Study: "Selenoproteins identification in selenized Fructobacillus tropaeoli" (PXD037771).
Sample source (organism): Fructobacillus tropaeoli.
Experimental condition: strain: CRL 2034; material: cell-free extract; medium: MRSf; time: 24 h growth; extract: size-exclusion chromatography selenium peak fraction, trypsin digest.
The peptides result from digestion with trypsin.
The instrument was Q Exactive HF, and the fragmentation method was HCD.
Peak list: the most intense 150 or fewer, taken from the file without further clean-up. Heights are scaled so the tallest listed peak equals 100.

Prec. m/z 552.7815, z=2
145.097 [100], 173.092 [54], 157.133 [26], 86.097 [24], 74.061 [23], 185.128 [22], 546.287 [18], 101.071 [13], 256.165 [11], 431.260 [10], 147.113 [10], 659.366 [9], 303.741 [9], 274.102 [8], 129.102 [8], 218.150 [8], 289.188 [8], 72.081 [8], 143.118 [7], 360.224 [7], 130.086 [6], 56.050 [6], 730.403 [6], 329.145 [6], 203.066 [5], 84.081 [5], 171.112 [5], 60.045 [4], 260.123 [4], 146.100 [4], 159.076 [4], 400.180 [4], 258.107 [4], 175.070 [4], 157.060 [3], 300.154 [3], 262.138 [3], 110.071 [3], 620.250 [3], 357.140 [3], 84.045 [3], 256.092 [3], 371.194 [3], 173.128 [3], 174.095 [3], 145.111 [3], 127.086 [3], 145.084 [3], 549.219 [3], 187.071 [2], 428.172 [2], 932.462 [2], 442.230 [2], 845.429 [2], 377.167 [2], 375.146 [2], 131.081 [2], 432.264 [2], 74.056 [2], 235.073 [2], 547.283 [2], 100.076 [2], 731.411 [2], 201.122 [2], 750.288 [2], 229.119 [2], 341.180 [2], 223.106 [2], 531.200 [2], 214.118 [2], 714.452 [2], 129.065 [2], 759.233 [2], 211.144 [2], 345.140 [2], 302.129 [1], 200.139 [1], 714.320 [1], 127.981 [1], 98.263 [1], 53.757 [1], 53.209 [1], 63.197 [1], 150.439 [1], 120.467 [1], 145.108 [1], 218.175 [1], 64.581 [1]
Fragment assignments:
147.113,y_1
218.150,y_2
289.188,y_3
360.224,y_4
431.260,y_5
546.287,y_6
659.366,y_7
730.403,y_8
845.429,y_9
932.462,y_10
173.092,b_2
260.123,b_3
375.146,b_4
129.102,y_1-18
130.086,y_1-17
200.139,y_2-18
201.122,y_2-17
357.140,b_4-18
428.172,b_5-18
74.061,a_1
145.097,a_2
131.081,internal AS-28
157.133,internal AI-28
159.076,internal AS
175.070,internal SD-28
185.128,internal AI
187.071,internal DA
203.066,internal SD
214.118,internal AAA
229.119,internal ID
256.092,internal ASD-18
258.107,internal DAA
274.102,internal ASD
300.154,internal DAI
329.145,internal DAAA
345.140,internal ASDA
371.194,internal AIDA
60.045,S immonium
84.081,K-17 immonium
86.097,L/I immonium
146.100,a_2 isotope
174.095,b_2 isotope
432.264,y_5 isotope
731.411,y_8 isotope
Candidate: TASDAIDAAAAK
Probability: 99%
Molecular formula: C45H77N13O19; Cleavages seen: 10 of 11; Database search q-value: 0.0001; Protein: Exopolysaccharide export protein/domain GumC/Wzc1 (GumC) (R53137_KAKDMLNK_00104, A0ABN9YNG7); Species: Fructobacillus tropaeoli